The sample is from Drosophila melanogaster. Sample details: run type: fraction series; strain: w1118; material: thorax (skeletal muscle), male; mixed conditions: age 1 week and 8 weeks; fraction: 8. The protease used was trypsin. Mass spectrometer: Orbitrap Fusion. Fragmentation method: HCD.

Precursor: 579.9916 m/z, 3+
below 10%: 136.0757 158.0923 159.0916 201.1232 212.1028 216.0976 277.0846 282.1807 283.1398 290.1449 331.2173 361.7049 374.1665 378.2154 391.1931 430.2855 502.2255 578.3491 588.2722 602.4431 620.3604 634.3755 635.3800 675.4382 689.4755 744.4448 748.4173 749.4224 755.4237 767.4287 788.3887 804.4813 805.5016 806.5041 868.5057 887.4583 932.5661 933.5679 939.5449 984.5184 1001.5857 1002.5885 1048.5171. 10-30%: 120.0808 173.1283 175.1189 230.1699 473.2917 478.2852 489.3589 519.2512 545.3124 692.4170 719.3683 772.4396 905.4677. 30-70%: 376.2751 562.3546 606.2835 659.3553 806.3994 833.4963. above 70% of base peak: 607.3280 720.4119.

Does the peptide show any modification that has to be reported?
Yes, the peptide is modified: a TMT 6/10/11-plex tag on the N-terminus.

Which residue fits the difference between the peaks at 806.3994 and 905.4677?
The two peaks differ by 99.0683; this matches valine (V), residue mass 99.0684.

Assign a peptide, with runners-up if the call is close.
[TMT6plex]-TFELLVSLSQTDR
Confidence: 0.99

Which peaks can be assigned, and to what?
  720.4119 b4+
  607.3280 b3+
  806.3994 y7+
  606.2835 y5+
  833.4963 b5+
  175.1189 y1+
  230.1699 tag ion
  905.4677 y8+
  719.3683 y6+
  173.1283 int(SL-CO)
  120.0808 immonium F
  478.2852 b2+
  692.4170 a4+
  519.2512 y4+
  331.2173 b1+
  391.1931 y3+
  1002.5885 b7-H2O+ isotope
  1001.5857 b7-H2O+
  201.1232 int(SL)
  788.3887 y7-H2O+
  374.1665 y3-NH3+
  805.5016 a5+
  933.5679 b6+ isotope
  216.0976 int(SQ)
  932.5661 b6+
  502.2255 y4-NH3+
  158.0923 y1-NH3+
  588.2722 y5-H2O+
  290.1449 y2+
  887.4583 y8-H2O+

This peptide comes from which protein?
Bent, isoform F (bt, D1YSG0), residues 762 to 774 (other genes whose proteins hold it: 4).